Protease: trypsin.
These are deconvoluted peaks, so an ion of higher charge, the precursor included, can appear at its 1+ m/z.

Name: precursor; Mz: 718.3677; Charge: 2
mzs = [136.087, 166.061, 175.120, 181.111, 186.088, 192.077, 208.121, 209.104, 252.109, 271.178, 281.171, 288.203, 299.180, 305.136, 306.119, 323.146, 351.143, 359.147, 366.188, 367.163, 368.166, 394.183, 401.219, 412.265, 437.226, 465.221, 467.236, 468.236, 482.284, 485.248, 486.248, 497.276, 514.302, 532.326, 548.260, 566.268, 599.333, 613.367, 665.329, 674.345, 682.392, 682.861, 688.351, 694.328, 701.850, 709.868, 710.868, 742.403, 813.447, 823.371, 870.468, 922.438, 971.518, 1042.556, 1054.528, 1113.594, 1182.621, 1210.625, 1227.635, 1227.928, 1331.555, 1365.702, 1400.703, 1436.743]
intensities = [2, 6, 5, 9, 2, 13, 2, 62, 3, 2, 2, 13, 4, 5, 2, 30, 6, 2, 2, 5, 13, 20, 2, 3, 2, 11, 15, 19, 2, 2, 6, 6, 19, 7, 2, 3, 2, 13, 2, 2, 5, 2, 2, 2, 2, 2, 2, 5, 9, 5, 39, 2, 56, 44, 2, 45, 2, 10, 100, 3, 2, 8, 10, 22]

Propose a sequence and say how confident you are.
AHNAATGAEVPELR
Estimated probability: 0.99
Other contenders: none

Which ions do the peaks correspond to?
175.120 y1 | 181.111 a2 | 186.088 internal NA | 209.104 b2 | 252.109 internal HN | 271.178 y2-NH3 | 288.203 y2 | 305.136 b3-H2O | 306.119 b3-NH3 | 323.146 b3 | 366.188 a4 | 394.183 b4 | 437.226 a5 | 465.221 b5 | 497.276 y4-NH3 | 514.302 y4 | 548.260 b6-H2O | 566.268 b6 | 613.367 y5 | 694.328 b8 | 742.403 y6 | 813.447 y7 | 823.371 b9 | 870.468 y8 | 922.438 b10 | 971.518 y9 | 1042.556 y10 | 1113.594 y11 | 1227.635 y12

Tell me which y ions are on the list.
y1, y2, y4, y5, y6, y7, y8, y9, y10, y11 and y12.

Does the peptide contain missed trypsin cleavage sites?
No, none.